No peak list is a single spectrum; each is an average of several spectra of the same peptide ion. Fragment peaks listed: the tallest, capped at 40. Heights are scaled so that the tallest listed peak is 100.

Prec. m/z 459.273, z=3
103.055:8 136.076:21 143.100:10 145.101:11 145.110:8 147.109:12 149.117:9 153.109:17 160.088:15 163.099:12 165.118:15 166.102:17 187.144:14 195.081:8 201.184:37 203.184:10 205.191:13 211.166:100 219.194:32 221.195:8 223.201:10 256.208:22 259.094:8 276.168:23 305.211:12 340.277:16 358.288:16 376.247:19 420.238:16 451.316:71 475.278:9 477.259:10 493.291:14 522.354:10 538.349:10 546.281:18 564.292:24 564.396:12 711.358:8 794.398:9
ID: [iTRAQ8plex]-DGSFTIK[iTRAQ8plex] (99%)
Intensity explained: 25%
Bond coverage: 6 of 6
Protein: Uronate isomerase (uxaC, P0A8G3)
Protein positions: 173-179
Organism: Escherichia coli
Peaks accounted for:
103.055 8 none
136.076 21 none
143.100 10 none
145.101 11 none
145.110 8 none
147.109 12 none
149.117 9 none
153.109 17 none
160.088 15 none
163.099 12 none
165.118 15 none
166.102 17 none
187.144 14 none
195.081 8 none
201.184 37 none
203.184 10 none
205.191 13 none
211.166 100 none
219.194 32 none
221.195 8 none
223.201 10 none
256.208 22 none
259.094 8 none
276.168 23 none
305.211 12 tag ion
340.277 16 none
358.288 16 none
376.247 19 none
420.238 16 b1
451.316 71 y1
475.278 9 none
477.259 10 b2
493.291 14 none
522.354 10 none
538.349 10 none
546.281 18 b3-H2O
564.292 24 b3
564.396 12 y2
711.358 8 b4
794.398 9 b5-H2O

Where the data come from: The sample was prepared from Escherichia coli. Fragmentation = HCD.